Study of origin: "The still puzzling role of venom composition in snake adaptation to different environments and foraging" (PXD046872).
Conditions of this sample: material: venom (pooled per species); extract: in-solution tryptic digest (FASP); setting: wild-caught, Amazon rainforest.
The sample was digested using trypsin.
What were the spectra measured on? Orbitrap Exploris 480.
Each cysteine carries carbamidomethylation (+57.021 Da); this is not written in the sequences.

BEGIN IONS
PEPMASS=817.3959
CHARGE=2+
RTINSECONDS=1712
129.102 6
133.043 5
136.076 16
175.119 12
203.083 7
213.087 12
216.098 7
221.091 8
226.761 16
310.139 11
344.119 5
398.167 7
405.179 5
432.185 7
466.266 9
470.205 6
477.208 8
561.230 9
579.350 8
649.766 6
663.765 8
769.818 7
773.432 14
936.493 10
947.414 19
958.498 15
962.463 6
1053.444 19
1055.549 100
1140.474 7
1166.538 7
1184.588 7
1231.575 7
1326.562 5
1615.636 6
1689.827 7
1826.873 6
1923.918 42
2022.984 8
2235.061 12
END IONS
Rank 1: YGTGAEPPTAVIGHYT - 90%
Modified residues: none
Theoretical neutral mass: 1632.7784 Da
Share of listed intensity explained: 42%
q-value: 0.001
Peptide ends: one end was not made by the enzyme
Order not fixed by the main ion series: Y1-G2, T3-A5, P8-I12, G13-T16
Assigned peaks: imm Y (136.076), b2-H2O (203.083), internal GTG (216.098), b2 (221.091), b5-H2O (432.185), internal PPTAV (466.266), y4 (477.208), b6-H2O (561.230), internal PPTAVI (579.350), y9 (958.498), y10 (1055.549), y11 (1184.588)